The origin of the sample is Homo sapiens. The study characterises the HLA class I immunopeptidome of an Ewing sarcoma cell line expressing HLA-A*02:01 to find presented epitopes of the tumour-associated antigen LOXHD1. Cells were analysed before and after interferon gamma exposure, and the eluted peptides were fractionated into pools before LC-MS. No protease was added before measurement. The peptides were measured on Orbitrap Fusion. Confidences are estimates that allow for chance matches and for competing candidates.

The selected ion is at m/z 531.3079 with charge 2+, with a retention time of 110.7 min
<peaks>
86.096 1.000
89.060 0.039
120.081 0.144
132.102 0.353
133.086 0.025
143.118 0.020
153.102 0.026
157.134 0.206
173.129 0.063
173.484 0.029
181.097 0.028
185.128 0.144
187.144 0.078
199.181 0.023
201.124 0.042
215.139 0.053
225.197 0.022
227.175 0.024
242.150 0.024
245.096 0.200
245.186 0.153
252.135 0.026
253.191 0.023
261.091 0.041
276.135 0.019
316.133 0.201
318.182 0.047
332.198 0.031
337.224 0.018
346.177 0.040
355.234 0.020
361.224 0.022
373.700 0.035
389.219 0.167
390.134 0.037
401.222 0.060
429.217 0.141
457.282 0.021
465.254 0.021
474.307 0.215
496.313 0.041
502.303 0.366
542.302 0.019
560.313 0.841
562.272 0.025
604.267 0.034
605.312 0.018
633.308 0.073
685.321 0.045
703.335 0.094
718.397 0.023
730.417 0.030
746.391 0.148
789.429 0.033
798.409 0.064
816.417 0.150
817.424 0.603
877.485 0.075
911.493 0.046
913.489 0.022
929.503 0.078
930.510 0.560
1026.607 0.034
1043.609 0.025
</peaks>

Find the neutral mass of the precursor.
The value is 1060.601 Da, the product of (m/z − 1.00728) and 2.

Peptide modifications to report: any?
Yes. Modification entry: oxidation on M7.

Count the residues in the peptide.
Length: 10 residues.

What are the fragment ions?
- imm. L/I, 86.096
- imm. F, 120.081
- y1, 132.102
- a2, 157.134
- b2, 185.128
- y2-H2O, 227.175
- int(PM[Oxidation]), 245.096
- y2, 245.186
- int(PM[Oxidation]A), 316.133
- int(LFG), 318.182
- b3, 332.198
- a4, 361.224
- b4, 389.219
- int(IPM[Oxidation]A), 429.217
- a5, 474.307
- y5-CH4SO, 496.313
- b5, 502.303
- y5, 560.313
- a7, 718.397
- y7, 730.417
- b7, 746.391
- a8, 789.429
- b8, 817.424
- y8, 877.485
- b9, 930.510

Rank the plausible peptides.
ALFGIPM[Oxidation]ALI
P(correct): 99%

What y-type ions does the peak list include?
y1, y2, y5, y7 and y8.

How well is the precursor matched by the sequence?
From the calculated m/z, 531.3068, an error of +2.0 ppm follows.

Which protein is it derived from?
Caveolin-1 (CAV1, Q03135), residues 105 to 114.